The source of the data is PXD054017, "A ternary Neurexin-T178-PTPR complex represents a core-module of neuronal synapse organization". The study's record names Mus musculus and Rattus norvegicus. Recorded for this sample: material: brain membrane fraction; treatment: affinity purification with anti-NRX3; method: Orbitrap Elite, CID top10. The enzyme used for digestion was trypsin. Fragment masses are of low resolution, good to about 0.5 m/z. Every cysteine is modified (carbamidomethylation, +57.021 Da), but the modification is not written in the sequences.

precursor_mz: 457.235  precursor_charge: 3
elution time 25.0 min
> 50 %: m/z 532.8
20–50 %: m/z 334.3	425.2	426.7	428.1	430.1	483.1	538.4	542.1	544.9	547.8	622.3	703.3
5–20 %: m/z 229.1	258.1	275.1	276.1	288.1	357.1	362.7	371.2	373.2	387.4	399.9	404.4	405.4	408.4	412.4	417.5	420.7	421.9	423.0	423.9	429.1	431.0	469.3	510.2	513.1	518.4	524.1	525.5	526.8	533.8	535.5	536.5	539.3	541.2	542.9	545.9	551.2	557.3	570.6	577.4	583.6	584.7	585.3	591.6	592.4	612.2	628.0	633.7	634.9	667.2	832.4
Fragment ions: y2 (276.1), y4 (518.4), y6 (703.3), y7 (832.4), y9^2+ (542.1), b2 (288.1), b3 (425.2), b4 (538.4), b5^2+ (334.3), b6^2+ (362.7), b7^2+ (426.7), b9^2+ (547.8), b10^2+ (612.2), y9-H2O^2+ (532.8), b4 isotope (539.3)
Assignment: MRHLEGQLEEK (confidence 99%)
PTMs: none | Share of listed intensity explained: 37% | Bond coverage: 8 of 10 | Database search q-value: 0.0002 | Measured neutral mass: 1368.683 Da